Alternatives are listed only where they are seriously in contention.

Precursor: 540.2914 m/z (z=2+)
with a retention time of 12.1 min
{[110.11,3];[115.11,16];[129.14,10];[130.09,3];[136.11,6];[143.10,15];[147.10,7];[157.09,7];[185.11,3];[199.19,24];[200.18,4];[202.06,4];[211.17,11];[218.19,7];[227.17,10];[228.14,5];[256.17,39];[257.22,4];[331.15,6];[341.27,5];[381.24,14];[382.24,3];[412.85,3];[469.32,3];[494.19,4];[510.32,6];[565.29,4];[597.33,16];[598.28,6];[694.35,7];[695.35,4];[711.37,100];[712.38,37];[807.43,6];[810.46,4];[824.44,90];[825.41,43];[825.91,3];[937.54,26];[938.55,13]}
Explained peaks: y6 (711.37), y7 (824.44), y7 13C (825.41), b3 (256.17), y6 13C (712.38), y8 (937.54), a2 (115.11), y5 (597.33), b2 (143.10), y3 (381.24), y8 13C (938.55), y1-H2O (129.14), y6-NH3 (694.35), y2 (218.19), y1 (147.10), y5 13C (598.28), y4 (510.32), y7-NH3 (807.43), Y immonium (136.11), a4 (341.27), y6-NH3 13C (695.35), y3 13C (382.24), y8++ (469.32), y7++ (412.85)
Assignment: AAIINSEYAK (0.99)
Modifications: none; Elemental formula: C48H78N12O16; Theoretical neutral mass: 1078.5659 Da; Explained intensity: 83%; Bond coverage: 8 of 9; Source protein: Glutamate--tRNA ligase (gltX, A9A423); Organism: Nitrosopumilus maritimus; Precursor neutral mass: 1078.568 Da

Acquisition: The sample was taken from Nitrosopumilus maritimus SCM1. Sample details: strain: SCM1; material: whole cells; medium: trace metal clean medium with 1 mM ammonia. Protein cleavage by trypsin. MS used: Orbitrap Fusion. Fragment m/z values are accurate only to about 0.5.